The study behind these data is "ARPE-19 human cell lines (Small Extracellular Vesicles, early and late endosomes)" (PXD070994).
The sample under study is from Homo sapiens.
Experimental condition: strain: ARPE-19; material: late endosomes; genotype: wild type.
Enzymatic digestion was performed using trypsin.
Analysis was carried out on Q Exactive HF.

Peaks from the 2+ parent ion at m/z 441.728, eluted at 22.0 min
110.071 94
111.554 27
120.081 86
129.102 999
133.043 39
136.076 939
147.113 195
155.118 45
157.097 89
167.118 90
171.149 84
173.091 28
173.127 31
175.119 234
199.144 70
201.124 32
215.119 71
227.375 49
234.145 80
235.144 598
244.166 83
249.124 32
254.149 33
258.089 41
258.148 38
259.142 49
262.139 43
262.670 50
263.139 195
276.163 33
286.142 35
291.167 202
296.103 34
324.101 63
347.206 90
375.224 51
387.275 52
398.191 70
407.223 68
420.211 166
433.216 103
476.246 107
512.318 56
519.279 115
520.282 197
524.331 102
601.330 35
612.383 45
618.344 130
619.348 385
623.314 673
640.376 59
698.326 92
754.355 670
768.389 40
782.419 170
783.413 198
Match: KMFEATR
Confidence in the match: 99%
Formula: C38H63N11O11S
Theoretical neutral mass: 881.4429 Da
Cleavages seen: 5 of 6
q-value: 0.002
Source protein: Vesicle transport protein SFT2A (SFT2D1, Q8WV19)
Protein positions: 91-97
Order not shown by the fragments: A5-T6
Peak identities:
120.08,immonium F
175.12,y1
259.14,y2-NH3
347.21,y3
433.22,parent-NH3++
476.25,y4
623.31,y5
754.36,y6